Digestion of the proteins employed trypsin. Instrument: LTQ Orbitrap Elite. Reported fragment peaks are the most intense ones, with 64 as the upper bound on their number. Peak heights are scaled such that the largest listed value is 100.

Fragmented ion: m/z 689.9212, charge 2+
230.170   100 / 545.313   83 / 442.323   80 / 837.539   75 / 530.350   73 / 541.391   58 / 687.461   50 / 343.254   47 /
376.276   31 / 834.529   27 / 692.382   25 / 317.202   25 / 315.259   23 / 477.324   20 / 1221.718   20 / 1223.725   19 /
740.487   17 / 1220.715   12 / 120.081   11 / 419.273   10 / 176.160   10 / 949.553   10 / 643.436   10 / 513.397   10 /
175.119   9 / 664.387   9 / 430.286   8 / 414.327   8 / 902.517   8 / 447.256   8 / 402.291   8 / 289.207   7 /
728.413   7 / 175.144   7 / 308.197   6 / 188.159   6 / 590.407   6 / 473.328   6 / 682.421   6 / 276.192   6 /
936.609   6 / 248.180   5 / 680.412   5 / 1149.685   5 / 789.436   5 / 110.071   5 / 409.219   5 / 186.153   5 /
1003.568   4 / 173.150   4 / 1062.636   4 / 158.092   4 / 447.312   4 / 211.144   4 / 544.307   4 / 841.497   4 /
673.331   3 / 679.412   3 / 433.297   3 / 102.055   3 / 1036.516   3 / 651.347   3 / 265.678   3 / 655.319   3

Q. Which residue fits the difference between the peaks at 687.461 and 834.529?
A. Gap 147.068: phenylalanine (F), residue mass 147.068.

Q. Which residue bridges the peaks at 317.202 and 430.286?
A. Gap 113.084: leucine or isoleucine (L/I), residue mass 113.084.

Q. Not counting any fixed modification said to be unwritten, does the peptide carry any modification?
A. Modified: yes (a TMT 6/10/11-plex tag on the N-terminus and a TMT 6/10/11-plex tag on K8).

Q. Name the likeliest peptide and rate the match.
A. (+229.16)-SIDFPLTK(+229.16)
Assignment confidence: 99%

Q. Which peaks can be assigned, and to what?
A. 120.08 [F immonium]; 230.17 [intact tag]; 289.21 [a1]; 317.20 [b1]; 376.28 [y1]; 402.29 [a2]; 430.29 [b2]; 477.32 [y2]; 545.31 [b3]; 590.41 [y3]; 664.39 [a4]; 687.46 [y4]; 692.38 [b4]; 789.44 [b5]; 834.53 [y5]; 902.52 [b6]; 949.55 [y6]; 1003.57 [b7]; 1062.64 [y7]